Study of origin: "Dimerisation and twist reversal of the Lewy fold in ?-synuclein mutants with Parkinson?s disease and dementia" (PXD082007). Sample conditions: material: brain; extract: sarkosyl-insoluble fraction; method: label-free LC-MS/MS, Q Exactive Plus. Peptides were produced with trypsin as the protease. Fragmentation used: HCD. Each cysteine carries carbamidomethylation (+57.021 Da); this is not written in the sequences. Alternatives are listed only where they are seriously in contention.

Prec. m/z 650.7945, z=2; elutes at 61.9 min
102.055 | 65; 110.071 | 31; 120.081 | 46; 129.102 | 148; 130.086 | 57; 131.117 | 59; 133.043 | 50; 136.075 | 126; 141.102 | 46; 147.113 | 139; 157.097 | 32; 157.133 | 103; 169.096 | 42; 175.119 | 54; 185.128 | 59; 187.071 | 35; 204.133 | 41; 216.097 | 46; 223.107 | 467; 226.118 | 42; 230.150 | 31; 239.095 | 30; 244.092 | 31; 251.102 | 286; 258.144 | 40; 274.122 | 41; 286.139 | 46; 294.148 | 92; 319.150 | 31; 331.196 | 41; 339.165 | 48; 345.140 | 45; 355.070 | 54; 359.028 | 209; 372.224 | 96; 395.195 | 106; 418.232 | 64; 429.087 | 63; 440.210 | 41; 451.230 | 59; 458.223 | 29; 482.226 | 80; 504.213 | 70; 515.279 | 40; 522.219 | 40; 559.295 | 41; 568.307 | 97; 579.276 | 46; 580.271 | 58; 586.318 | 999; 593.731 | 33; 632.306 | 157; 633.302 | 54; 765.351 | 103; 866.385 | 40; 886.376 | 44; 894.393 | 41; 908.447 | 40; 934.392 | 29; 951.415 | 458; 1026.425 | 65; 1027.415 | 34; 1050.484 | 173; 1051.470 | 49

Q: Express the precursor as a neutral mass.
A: 1299.574 Da. Working: subtract the proton mass 1.00728 from the m/z, then multiply by 2.

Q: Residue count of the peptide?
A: 11 residues.

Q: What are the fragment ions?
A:
m/z 102.055: immonium E
m/z 120.081: immonium F
m/z 136.075: immonium Y
m/z 175.119: y1
m/z 223.107: a2
m/z 251.102: b2
m/z 286.139: int VGE
m/z 451.230: y3
m/z 580.271: y4
m/z 633.302: y5-H2O
m/z 765.351: y6
m/z 894.393: y7
m/z 934.392: y8-NH3
m/z 951.415: y8
m/z 1050.484: y9

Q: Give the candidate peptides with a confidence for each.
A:
  SYVGENAEFER 99%